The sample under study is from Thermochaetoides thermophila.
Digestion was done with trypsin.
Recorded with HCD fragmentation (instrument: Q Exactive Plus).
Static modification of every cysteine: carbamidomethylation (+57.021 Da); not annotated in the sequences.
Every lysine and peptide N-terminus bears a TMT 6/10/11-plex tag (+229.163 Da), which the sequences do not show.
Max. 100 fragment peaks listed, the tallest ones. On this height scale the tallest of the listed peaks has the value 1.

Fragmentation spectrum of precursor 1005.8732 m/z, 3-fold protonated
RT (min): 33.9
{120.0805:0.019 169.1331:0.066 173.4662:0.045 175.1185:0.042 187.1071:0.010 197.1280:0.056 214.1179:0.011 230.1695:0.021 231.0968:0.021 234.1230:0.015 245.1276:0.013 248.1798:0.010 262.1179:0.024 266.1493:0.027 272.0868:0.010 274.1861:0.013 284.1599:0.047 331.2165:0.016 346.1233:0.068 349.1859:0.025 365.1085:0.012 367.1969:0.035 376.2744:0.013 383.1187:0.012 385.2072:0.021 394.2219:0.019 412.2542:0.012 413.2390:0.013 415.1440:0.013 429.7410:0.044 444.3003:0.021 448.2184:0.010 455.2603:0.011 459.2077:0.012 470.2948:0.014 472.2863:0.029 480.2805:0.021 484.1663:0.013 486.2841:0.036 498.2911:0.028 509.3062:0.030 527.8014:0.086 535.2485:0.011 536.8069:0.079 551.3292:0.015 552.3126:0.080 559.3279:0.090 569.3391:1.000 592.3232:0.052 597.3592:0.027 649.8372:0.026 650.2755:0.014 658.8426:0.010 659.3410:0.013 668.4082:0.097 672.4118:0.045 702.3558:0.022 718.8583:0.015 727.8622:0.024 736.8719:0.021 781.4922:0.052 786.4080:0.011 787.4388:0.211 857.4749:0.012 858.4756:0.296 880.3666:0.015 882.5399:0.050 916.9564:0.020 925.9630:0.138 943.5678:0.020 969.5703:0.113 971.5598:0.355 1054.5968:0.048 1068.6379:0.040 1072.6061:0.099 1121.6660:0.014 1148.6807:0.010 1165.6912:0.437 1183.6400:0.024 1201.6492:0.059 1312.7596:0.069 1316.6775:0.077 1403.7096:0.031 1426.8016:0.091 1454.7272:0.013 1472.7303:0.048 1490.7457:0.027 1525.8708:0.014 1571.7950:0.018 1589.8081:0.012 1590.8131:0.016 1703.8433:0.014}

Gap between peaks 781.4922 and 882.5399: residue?
Gap of 101.0477 observed, consistent with residue mass 101.0477 for threonine (T).

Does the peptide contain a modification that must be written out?
The answer is no.

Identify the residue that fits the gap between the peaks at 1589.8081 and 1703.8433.
The residue mass of asparagine (N) is 114.0429, which matches the gap of 114.0352.

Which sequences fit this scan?
TIDIDALTEDSSVNFPVSTLVPPTVR
Probability correct: 99%

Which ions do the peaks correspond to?
569.3391  y(5)
1165.6912  y(11)
971.5598  b(7)
858.4756  b(6)
787.4388  b(5)
969.5703  y(9)
1072.6061  b(8)
668.4082  y(6)
1426.8016  y(13)
559.3279  b(3)
552.3126  y(5)-NH3
1316.6775  b(10)
1312.7596  y(12)
346.1233  TED internal
169.1331  PV-CO internal
1201.6492  b(9)
197.1280  PV internal
781.4922  y(7)
882.5399  y(8)
1472.7303  b(12)-H2O
1054.5968  b(8)-H2O
284.1599  PVS internal
672.4118  b(4)
175.1185  y(1)
1068.6379  y(10)
1403.7096  b(11)
472.2863  y(4)
498.2911  PVSTL internal
266.1493  PVS-H2O internal
1490.7457  b(12)
597.3592  PVSTLV internal
262.1179  NF internal
1183.6400  b(9)-H2O
230.1695  tag ion
385.2072  PVST internal
444.3003  b(2)
231.0968  TE internal
943.5678  a(7)
120.0805  imm(F)
1571.7950  b(13)-H2O
1590.8131  b(13) isotope
331.2165  b(1)
234.1230  NF-CO internal
551.3292  y(5)-H2O
1703.8433  b(14)
1525.8708  y(14)
274.1861  y(2)
245.1276  FP internal
413.2390  IDAL internal
1589.8081  b(13)
459.2077  LTED internal
455.2603  y(4)-NH3
214.1179  VN internal
187.1071  SV internal
448.2184  SVNF internal